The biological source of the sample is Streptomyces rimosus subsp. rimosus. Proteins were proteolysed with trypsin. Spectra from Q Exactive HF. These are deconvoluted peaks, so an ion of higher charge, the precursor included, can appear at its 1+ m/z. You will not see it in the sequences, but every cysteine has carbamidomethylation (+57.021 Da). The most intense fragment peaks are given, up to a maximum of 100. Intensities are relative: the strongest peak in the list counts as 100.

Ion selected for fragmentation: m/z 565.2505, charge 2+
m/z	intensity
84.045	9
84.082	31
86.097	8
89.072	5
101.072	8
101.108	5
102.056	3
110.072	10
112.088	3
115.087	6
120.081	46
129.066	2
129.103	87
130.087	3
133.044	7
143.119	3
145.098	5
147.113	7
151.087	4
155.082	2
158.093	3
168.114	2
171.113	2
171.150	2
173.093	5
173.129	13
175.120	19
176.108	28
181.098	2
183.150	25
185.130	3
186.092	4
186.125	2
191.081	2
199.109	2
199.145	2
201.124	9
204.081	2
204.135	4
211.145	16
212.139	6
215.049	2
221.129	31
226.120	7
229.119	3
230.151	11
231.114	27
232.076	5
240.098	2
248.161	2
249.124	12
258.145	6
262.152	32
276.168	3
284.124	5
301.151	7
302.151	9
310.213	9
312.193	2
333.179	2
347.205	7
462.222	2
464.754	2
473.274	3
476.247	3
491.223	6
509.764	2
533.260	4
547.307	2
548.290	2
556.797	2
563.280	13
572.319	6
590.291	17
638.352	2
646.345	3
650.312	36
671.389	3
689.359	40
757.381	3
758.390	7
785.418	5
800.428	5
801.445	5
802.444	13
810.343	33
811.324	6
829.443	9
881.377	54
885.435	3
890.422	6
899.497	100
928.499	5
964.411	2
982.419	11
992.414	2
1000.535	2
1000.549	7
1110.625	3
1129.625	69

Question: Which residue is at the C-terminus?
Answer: Arginine, R.

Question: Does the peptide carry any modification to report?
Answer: None.

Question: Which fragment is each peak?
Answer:
y8	881.38
Imm-F	120.08
y6	650.31
y7	810.34
a2	221.13
b2-H2O	231.11
y1	175.12
y5	563.28
b2	249.12
y9	982.42
b3-H2O	302.15
Imm-E-H2O	84.05
y3	347.21
Imm-C(cam)	133.04
y1-NH3	158.09
Imm-R-NH3	112.09
y4	476.25
y2	276.17
Imm-E	102.06
y9-H2O	964.41

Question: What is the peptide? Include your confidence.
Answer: FTACSSEATR
How sure: 99%

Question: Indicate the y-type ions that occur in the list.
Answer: y1, y2, y3, y4, y5, y6, y7, y8 and y9.

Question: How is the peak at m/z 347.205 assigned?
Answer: It is y3 at m/z 347.205: the last 3 residues (ATR), charge 1+.